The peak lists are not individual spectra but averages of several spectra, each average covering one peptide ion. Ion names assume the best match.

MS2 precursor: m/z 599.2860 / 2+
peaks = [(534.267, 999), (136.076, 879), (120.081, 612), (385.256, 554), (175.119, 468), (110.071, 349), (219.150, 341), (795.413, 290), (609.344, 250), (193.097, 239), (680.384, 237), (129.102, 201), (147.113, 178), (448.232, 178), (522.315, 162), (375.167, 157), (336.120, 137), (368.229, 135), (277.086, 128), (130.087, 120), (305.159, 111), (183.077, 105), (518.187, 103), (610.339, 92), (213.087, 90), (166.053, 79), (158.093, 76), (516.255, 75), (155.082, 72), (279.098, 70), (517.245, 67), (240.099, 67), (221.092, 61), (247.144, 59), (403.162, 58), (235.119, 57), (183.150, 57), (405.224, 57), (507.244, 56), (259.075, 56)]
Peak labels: 175.119 [y1] | 385.256 [y3] | 522.315 [y4] | 609.344 [y5] | 680.384 [y6] | 795.413 [y7] | 183.077 [b2] | 240.099 [b3] | 403.162 [b4] | 518.187 [b5] | 158.093 [y1-NH3] | 368.229 [y3-NH3] | 166.053 [b2-NH3] | 155.082 [a2] | 375.167 [a4] | 193.097 [internal GY-CO] | 221.092 [internal GY] | 235.119 [internal HP] | 279.098 [internal YD] | 336.120 [internal GYD] | 110.071 [H immonium] | 136.076 [Y immonium] | 610.339 [y5 isotope]
Interpretation: Q[-17.0265]AGYDASHPLR
Reliability: secure, 99%
Modified residues: cyclisation to pyroglutamate on Q1; Explained intensity: 58%; Bonds covered: 8 of 10; Protein: Probable deoxycholate-binding periplasmic protein YgiS (ygiS, Q46863)

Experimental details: Organism: Escherichia coli. The method of fragmentation was HCD.